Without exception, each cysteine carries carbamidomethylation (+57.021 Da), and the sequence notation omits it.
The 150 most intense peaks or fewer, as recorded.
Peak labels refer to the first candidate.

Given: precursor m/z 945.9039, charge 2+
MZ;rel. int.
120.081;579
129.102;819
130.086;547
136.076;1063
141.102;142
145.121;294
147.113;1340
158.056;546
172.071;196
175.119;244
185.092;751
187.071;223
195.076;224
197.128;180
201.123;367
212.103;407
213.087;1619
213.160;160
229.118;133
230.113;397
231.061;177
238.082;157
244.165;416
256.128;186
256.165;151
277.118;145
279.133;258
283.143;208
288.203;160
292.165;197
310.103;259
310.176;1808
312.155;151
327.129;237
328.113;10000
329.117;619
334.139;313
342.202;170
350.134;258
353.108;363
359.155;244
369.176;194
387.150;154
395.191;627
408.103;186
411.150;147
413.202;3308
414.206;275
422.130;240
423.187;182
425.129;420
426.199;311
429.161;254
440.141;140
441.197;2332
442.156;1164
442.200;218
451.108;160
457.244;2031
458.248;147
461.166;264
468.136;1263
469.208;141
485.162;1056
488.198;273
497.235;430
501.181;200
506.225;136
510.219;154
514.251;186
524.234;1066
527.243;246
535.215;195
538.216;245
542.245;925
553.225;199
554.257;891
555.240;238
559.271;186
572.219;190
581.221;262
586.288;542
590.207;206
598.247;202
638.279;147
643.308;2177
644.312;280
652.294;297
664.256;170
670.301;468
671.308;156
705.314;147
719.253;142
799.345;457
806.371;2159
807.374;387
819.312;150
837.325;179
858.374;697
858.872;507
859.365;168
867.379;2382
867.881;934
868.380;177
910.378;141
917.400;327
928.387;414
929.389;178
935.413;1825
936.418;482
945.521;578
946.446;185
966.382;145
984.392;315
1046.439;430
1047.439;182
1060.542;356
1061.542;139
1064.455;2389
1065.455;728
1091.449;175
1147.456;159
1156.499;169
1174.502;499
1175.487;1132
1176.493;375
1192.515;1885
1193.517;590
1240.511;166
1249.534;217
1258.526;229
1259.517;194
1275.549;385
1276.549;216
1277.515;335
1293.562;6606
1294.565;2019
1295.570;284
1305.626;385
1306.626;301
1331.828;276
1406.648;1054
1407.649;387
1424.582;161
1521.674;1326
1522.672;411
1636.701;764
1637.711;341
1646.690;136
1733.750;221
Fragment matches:
| m/z | ion |
|---|---|
| 147.113 | y1 |
| 310.176 | y2 |
| 457.244 | y3 |
| 586.288 | y4 |
| 643.308 | y5 |
| 806.371 | y6 |
| 935.413 | y7 |
| 1064.455 | y8 |
| 1192.515 | y9 |
| 1293.562 | y10 |
| 1406.648 | y11 |
| 1521.674 | y12 |
| 1636.701 | y13 |
| 1733.750 | y14 |
| 867.379 | y14++ |
| 158.056 | b1 |
| 485.162 | b4 |
| 598.247 | b5 |
| 129.102 | y1-H2O |
| 130.086 | y1-NH3 |
| 292.165 | y2-H2O |
| 917.400 | y7-H2O |
| 1046.439 | y8-H2O |
| 1174.502 | y9-H2O |
| 1175.487 | y9-NH3 |
| 1275.549 | y10-H2O |
| 638.279 | y10-H2O++ |
| 858.374 | y14-H2O++ |
| 238.082 | b2-NH3 |
| 353.108 | b3-NH3 |
| 468.136 | b4-NH3 |
| 581.221 | b5-NH3 |
| 185.092 | int PD-CO |
| 187.071 | int GE |
| 201.123 | int DI-CO |
| 212.103 | int TQ-H2O |
| 213.087 | int PD |
| 229.118 | int DI |
| 230.113 | int TQ |
| 231.061 | int DD |
| 277.118 | int EF |
| 328.113 | int PDD |
| 334.139 | int GEF |
| 350.134 | int EYG |
| 359.155 | int TQE |
| 387.150 | int QEE |
| 441.197 | int PDDI |
| 488.198 | int TQEE |
| 542.245 | int PDDIT |
| 670.301 | int PDDITQ |
| 120.081 | imm. F |
| 136.076 | imm. Y |
| 329.117 | int PDD isotope |
| 442.200 | int PDDI isotope |
| 458.248 | y3 isotope |
| 644.312 | y5 isotope |
| 671.308 | int PDDITQ isotope |
| 807.374 | y6 isotope |
| 858.872 | y14-H2O++ isotope |
| 867.881 | y14++ isotope |
| 868.380 | y14++ 2nd isotope |
| 936.418 | y7 isotope |
| 1047.439 | y8-H2O isotope |
| 1065.455 | y8 isotope |
| 1176.493 | y9-NH3 isotope |
| 1193.517 | y9 isotope |
| 1276.549 | y10-H2O isotope |
| 1294.565 | y10 isotope |
| 1295.570 | y10 2nd isotope |
| 1407.649 | y11 isotope |
| 1522.672 | y12 isotope |
| 1637.711 | y13 isotope |
Proposed peptide: (carb)-NPDDITQEEYGEFYK (prob. 80%)

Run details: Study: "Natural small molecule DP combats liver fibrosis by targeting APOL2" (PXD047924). Sample source (organism): Homo sapiens. Sample conditions: strain: LX-2; material: hepatic stellate cells (live-cell labeling); comparison: 20 µM DP-PT probe versus 20 µM DP-PT probe plus 100 µM DP. The proteins were cleaved with trypsin. Spectra from Q Exactive, fragmentation method HCD.